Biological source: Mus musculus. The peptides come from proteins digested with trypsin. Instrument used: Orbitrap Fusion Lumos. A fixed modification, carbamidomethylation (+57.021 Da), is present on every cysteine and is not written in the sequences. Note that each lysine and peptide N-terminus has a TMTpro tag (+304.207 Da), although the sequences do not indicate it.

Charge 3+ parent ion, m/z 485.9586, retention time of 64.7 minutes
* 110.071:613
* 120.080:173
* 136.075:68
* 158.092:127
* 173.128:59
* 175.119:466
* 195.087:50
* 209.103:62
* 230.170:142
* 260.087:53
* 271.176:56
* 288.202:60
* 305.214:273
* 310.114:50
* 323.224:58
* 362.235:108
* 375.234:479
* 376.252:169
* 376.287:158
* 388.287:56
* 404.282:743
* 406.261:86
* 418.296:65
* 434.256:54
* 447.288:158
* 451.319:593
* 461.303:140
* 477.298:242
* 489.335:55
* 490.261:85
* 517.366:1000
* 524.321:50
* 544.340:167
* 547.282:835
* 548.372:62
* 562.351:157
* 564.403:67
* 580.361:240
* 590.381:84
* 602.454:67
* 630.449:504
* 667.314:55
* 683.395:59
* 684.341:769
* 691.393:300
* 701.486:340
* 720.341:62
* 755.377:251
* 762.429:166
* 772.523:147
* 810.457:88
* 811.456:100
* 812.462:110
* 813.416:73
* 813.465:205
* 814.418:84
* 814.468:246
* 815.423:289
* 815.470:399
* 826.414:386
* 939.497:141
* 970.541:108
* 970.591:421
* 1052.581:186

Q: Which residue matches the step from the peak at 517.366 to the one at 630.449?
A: The step is 113.083; leucine or isoleucine (L/I) has residue mass 113.084 and matches it.

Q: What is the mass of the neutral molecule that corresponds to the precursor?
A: Neutral mass: 1454.854 Da; formula: (m/z − 1.00728) × 3.

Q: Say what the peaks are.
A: 175.119 is y1; 288.202 is y2; 375.234 is y3; 490.261 is y4; 547.282 is y5; 684.341 is y6; 755.377 is y7; 826.414 is y8; 939.497 is y9; 1052.581 is y10; 404.282 is b1; 517.366 is b2; 630.449 is b3; 701.486 is b4; 772.523 is b5; 158.092 is y1-NH3; 271.176 is y2-NH3; 667.314 is y6-NH3; 376.287 is a1; 602.454 is a3; 195.087 is HG internal; 209.103 is AH internal; 260.087 is GN[Deamidated]S internal; 310.114 is HGN[Deamidated] internal; 110.071 is immonium H; 305.214 is intact tag

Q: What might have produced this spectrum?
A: VLIAAHGN[Deamidated]SLR, 0.99

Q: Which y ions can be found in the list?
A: y1, y2, y3, y4, y5, y6, y7, y8, y9 and y10.

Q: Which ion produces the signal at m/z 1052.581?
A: The peak at m/z 1052.581 is y10: the last 10 residues (LIAAHGNSLR), charge 1+.

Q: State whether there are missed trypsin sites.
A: Zero.

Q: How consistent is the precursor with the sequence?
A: The theoretical m/z is 485.9583, which gives an error of +0.7 ppm.